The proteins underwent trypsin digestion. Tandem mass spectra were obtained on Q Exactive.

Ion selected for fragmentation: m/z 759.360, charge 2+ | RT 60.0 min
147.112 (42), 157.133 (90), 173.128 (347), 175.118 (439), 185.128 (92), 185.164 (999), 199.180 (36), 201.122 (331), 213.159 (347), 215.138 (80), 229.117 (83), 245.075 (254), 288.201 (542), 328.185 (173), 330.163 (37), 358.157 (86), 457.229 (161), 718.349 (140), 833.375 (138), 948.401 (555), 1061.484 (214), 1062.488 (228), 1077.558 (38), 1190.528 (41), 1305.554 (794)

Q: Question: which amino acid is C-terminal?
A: Arginine, i.e. R.

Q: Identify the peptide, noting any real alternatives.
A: VIDEIDDWEDLR
Assignment confidence: very strong, 99%
Other candidates: none found

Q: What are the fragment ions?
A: 185.16: a2 | 1305.55: y10 | 948.40: y7 | 288.20: y2 | 175.12: y1 | 213.16: b2 | 201.12: int ID-CO | 245.08: int DE | 1062.49: y8+i | 1061.48: y8 | 328.19: b3 | 457.23: b4 | 718.35: y5 | 833.38: y6 | 358.16: int IDE | 229.12: int ID | 1190.53: y9

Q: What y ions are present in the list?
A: y1, y2, y5, y6, y7, y8, y9 and y10.